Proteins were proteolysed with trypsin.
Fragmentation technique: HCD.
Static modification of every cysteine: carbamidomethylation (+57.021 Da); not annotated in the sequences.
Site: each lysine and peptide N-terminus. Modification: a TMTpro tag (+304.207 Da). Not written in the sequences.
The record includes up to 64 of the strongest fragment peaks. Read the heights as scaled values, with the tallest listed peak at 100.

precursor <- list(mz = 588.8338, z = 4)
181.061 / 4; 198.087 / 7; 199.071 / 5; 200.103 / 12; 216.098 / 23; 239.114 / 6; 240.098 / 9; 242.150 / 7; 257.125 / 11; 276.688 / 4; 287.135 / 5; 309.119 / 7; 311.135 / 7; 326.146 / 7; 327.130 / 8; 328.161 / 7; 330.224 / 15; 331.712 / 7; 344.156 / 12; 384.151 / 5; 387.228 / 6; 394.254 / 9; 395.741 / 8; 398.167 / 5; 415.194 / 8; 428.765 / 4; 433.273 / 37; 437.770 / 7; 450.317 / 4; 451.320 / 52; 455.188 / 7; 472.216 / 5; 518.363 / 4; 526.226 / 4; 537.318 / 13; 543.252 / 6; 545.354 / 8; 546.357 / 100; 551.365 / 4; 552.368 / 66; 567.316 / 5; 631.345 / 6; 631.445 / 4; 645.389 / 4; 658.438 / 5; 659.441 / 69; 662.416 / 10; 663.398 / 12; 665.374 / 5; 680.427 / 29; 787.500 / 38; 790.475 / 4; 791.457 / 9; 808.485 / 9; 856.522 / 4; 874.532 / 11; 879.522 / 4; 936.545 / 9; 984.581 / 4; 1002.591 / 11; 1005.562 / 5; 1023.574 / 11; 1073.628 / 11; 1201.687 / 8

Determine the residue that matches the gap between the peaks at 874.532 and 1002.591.
The spacing comes out at 128.059. That corresponds to glutamine (Q), residue mass 128.059.

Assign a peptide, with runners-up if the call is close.
QLLQSQAQQSGAQQTK
Match confidence: 99%

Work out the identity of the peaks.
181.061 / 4 [unknown]; 198.087 / 7 [internal QS-H2O]; 199.071 / 5 [unknown]; 200.103 / 12 [internal QA]; 216.098 / 23 [internal QS]; 239.114 / 6 [unknown]; 240.098 / 9 [unknown]; 242.150 / 7 [internal LQ]; 257.125 / 11 [internal QQ]; 276.688 / 4 [y2++]; 287.135 / 5 [internal SQA]; 309.119 / 7 [unknown]; 311.135 / 7 [unknown]; 326.146 / 7 [internal QSQ-H2O]; 327.130 / 8 [unknown]; 328.161 / 7 [internal QAQ]; 330.224 / 15 [unknown]; 331.712 / 7 [y3-H2O++]; 344.156 / 12 [internal QSQ]; 384.151 / 5 [unknown]; 387.228 / 6 [unknown]; 394.254 / 9 [unknown]; 395.741 / 8 [y4-H2O++]; 398.167 / 5 [unknown]; 415.194 / 8 [internal QSQA]; 428.765 / 4 [unknown]; 433.273 / 37 [b1]; 437.770 / 7 [unknown]; 450.317 / 4 [unknown]; 451.320 / 52 [y1]; 455.188 / 7 [unknown]; 472.216 / 5 [unknown]; 518.363 / 4 [a2]; 526.226 / 4 [unknown]; 537.318 / 13 [unknown]; 543.252 / 6 [unknown]; 545.354 / 8 [unknown]; 546.357 / 100 [b2]; 551.365 / 4 [unknown]; 552.368 / 66 [y2]; 567.316 / 5 [y8-H2O++]; 631.345 / 6 [y9-H2O++]; 631.445 / 4 [a3]; 645.389 / 4 [unknown]; 658.438 / 5 [unknown]; 659.441 / 69 [b3]; 662.416 / 10 [y3-H2O]; 663.398 / 12 [y3-NH3]; 665.374 / 5 [unknown]; 680.427 / 29 [y3]; 787.500 / 38 [b4]; 790.475 / 4 [y4-H2O]; 791.457 / 9 [y4-NH3]; 808.485 / 9 [y4]; 856.522 / 4 [b5-H2O]; 874.532 / 11 [b5]; 879.522 / 4 [y5]; 936.545 / 9 [y6]; 984.581 / 4 [b6-H2O]; 1002.591 / 11 [b6]; 1005.562 / 5 [y7-H2O]; 1023.574 / 11 [y7]; 1073.628 / 11 [b7]; 1201.687 / 8 [b8]

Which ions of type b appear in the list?
b1, b2, b3, b4, b5, b6, b7 and b8.